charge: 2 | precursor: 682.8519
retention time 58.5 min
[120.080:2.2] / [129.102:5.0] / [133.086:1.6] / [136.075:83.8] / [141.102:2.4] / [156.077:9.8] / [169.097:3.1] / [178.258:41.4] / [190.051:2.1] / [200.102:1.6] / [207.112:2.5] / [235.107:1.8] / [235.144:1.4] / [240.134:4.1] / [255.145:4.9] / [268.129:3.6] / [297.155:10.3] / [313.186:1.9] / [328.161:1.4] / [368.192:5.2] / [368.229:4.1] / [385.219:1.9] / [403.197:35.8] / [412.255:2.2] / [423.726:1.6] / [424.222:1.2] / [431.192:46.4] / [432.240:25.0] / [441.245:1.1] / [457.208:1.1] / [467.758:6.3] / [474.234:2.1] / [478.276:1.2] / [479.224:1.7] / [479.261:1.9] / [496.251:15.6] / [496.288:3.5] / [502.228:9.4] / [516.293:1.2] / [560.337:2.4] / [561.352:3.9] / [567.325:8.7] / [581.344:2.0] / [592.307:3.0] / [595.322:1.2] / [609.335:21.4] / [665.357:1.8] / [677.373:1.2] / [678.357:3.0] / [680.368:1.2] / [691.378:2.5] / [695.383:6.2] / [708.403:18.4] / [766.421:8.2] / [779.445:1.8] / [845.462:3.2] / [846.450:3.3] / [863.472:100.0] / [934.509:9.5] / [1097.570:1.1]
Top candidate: [Gln->pyro-Glu]-QGVYAPAQAQIVH - near certain
PTMs: cyclisation to pyroglutamate on the N-terminus
Molecular formula: C62H93N17O18
Share of listed intensity explained: 81%
Backbone bonds with an ion: 10 of 12
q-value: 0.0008
Species: Homo sapiens
Order not fixed by the main ion series: Q1-V3
Peak annotations: imm Y (136.075); int AP-CO (141.102); y1 (156.077); int AP (169.097); int AQ (200.102); int YA-CO (207.112); int YA (235.107); a3 (240.134); y2 (255.145); b3 (268.129); int PAQ (297.155); int AQI (313.186); int QAQ (328.161); int APAQ (368.192); y3 (368.229); a4 (403.197); int AQIV (412.255); y8-NH3++ (423.726); b4 (431.192); y8++ (432.240); int QAQI (441.245); y9++ (467.758); a5 (474.234); y4-H2O (478.276); y4-NH3 (479.261); int PAQAQ (496.251); y4 (496.288); b5 (502.228); y5 (567.325); int PAQAQI (609.335); y6-NH3 (678.357); y6 (695.383); y7 (766.421); y8-NH3 (846.450); y8 (863.472); y9 (934.509); y10 (1097.570)

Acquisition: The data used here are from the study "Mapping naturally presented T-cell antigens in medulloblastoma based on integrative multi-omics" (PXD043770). The origin of the sample is Homo sapiens. Recorded for this sample: material: brain tumor tissue; clinical group: medulloblastoma; extract: HLA class II immunoprecipitation (Tü39 and L243). The peptides were measured without protease digestion. Which instrument and fragmentation? Orbitrap Fusion Lumos and HCD.